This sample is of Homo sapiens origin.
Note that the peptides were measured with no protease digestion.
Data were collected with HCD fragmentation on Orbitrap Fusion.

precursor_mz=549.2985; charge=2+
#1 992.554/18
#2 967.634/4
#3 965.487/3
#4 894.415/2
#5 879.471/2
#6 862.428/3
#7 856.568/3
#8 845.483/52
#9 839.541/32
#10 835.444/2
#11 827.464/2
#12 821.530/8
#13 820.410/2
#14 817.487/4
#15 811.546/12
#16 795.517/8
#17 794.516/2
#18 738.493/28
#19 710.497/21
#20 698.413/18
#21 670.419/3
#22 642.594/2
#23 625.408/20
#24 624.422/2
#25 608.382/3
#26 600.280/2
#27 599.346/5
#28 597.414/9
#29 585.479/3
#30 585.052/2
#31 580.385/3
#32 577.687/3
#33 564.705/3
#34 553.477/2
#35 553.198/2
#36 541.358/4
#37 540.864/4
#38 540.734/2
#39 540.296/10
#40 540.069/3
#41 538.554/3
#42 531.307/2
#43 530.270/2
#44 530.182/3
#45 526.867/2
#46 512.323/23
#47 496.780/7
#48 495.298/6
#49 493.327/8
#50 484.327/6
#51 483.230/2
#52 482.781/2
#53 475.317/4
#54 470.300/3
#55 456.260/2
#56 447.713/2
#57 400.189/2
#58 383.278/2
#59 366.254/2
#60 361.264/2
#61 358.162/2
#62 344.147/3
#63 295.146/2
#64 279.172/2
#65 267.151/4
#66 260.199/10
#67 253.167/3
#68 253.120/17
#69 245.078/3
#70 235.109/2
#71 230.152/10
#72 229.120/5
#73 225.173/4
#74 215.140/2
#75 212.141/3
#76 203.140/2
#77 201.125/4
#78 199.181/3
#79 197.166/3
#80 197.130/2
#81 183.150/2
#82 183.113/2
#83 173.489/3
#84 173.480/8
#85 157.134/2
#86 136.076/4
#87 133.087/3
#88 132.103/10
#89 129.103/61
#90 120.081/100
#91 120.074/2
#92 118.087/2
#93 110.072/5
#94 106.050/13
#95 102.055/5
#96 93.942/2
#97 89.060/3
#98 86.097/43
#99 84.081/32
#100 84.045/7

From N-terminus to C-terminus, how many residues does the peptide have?
9 amino acid residues.

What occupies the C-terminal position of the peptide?
Serine (S).

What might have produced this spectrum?
KLLDEVFFS 99%

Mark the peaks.
120.08 -> immonium F | 845.48 -> b7 | 86.10 -> immonium L/I | 84.08 -> immonium K-NH3 | 698.41 -> b6 | 992.55 -> b8 | 253.12 -> y2 | 106.05 -> y1 | 540.30 -> parent-H2O^2+ | 496.78 -> b8^2+ | 84.05 -> immonium E-H2O | 599.35 -> b5 | 102.06 -> immonium E | 817.49 -> a7 | 670.42 -> a6 | 344.15 -> internal-DEV | 470.30 -> b4 | 400.19 -> y3 | 827.46 -> b7-H2O | 358.16 -> internal-LDE | 235.11 -> y2-H2O
Likely co-fragmented peptide: RLLELLTKL (2+), giving 132.10 -> y1 | 260.20 -> y2 | 383.28 -> b3 | 512.32 -> b4 | 625.41 -> b5 | 738.49 -> b6 | 839.54 -> b7 | 967.63 -> b8